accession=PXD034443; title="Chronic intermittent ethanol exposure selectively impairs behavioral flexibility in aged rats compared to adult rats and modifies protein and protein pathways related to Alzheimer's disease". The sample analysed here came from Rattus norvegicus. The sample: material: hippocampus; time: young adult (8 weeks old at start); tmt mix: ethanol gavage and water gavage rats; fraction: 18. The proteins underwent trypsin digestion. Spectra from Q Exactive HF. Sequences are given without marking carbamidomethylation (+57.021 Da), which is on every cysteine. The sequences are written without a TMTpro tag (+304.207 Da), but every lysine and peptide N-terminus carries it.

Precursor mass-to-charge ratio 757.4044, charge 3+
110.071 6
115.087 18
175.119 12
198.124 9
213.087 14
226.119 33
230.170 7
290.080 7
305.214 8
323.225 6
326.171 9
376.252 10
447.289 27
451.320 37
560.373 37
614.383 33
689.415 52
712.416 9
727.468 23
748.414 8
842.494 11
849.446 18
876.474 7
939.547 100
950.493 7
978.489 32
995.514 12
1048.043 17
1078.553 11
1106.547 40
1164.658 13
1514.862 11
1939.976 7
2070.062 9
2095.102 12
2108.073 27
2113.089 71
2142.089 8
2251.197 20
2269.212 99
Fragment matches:
| m/z | ion |
|---|---|
| 451.320 | y1 +K |
| 614.383 | y2 +Y |
| 727.468 | y3 +L |
| 842.494 | y4 +D |
| 939.547 | y5 +P |
| 1164.658 | y7 +PQ |
| 376.252 | b1 +A |
| 447.289 | b2 +A |
| 560.373 | b3 +I |
| 689.415 | b4 +E |
| 849.446 | b5 +C |
| 978.489 | b6 +E |
| 1106.547 | b7 +Q |
| 950.493 | a6 |
| 1078.553 | a7 |
| 198.124 | int QP-CO |
| 213.087 | int PD |
| 226.119 | int QP |
| 290.080 | int EC |
| 326.171 | int PDL |
| 305.214 | tag ion |
Peptide candidates:
#1 AAIECEQPQPDLYK (99%)
Modifications: only the fixed ones
Theoretical neutral mass: 2269.1910 Da
Precursor mass error: +0.2 ppm
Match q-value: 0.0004
Protein: Phospholipid-transporting ATPase (Atp11c, D3ZFC5)
Position in protein: 207-220